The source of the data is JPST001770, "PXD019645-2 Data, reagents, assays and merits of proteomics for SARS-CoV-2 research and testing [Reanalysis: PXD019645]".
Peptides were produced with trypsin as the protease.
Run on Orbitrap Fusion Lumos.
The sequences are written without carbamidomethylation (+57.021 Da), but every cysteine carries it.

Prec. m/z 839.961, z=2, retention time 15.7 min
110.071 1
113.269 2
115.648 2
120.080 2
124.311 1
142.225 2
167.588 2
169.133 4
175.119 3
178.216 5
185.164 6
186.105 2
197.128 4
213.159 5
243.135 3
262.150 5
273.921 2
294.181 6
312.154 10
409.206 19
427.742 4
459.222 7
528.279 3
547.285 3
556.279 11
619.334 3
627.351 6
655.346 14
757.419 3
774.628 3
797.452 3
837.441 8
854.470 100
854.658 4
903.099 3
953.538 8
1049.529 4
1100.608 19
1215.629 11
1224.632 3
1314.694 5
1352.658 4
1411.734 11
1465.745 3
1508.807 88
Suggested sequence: GLPPVDFVPPIGVESR
Confidence in the match: 0.99
Next best: none close
Molecular formula: C78H123N19O22; Matched intensity: 80%; Cleavages seen: 10 of 15; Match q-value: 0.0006; Observed mass: 1677.907 Da; Order taken from the database: G1-L2, P10-I11, G12-E14
Fragment matches: y1 = 175.12; y2 = 262.15; y5 = 547.29; y7 = 757.42; y8 = 854.47; y8(2+) = 427.74; y9 = 953.54; y10 = 1100.61; y11 = 1215.63; y12 = 1314.69; y14 = 1508.81; y8-NH3 = 837.44; internal PV-CO = 169.13; internal PV = 197.13; internal PPV = 294.18; internal PVD = 312.15; internal PPVD = 409.21; internal PVDF = 459.22; internal PPVDF = 556.28; internal PPVDFV = 655.35; imm. F = 120.08